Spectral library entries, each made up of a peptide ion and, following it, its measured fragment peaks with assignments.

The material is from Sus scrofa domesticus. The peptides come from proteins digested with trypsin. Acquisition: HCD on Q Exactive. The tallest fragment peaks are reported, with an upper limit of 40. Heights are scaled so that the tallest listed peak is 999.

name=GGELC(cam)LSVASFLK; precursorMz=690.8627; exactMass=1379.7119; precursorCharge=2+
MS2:
102.06 499 imm. E
110.07 318
115.05 613 b2
120.08 596 imm. F
129.10 438 y1-H2O
130.05 129
130.09 208 y1-NH3
131.12 147
133.04 204 imm. C(cam)
133.09 125
136.08 350
147.11 342 y1
158.10 172
173.13 269 internal LS-CO
175.12 382
183.11 124 internal LS-H2O
185.16 126
187.07 183 internal GE
187.11 132 internal SV
197.13 138
201.12 267 internal LS
215.14 140 internal EL-CO
216.10 163 a3
243.13 203 internal EL
244.09 999 b3
246.13 237 internal LC(cam)-CO
260.20 202 y2
274.12 250 internal LC(cam)
329.18 126 a4
330.16 183
357.18 201 b4
404.12 145
407.27 156 y3
494.30 258 y4
565.33 301 y5
664.40 168 y6
751.43 541 y7
839.43 155
864.52 363 y8
1024.55 360 y9
Conf.: almost certain

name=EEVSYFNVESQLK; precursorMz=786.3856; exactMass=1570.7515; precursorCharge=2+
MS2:
112.05 236
120.08 567 imm. F
129.10 226 y1-H2O
131.07 376
136.08 999 imm. Y
147.10 693
147.11 277 y1
149.08 228
169.10 212
173.07 286
175.12 260
184.07 317
203.13 107
211.14 172
213.09 169
228.13 106
231.10 573 a2
241.08 404 b2-H2O
244.09 101
259.09 990 b2
265.12 177
272.07 168
273.08 206
274.12 104
290.08 192
291.14 193
312.16 158
318.96 537
389.18 141
409.17 296
475.29 262 y4
521.31 363
563.28 191
604.33 277 y5
703.40 105 y6
732.86 257
817.44 361 y7
964.50 405 y8
1127.56 245 y9
1214.60 334 y10
Conf.: almost certain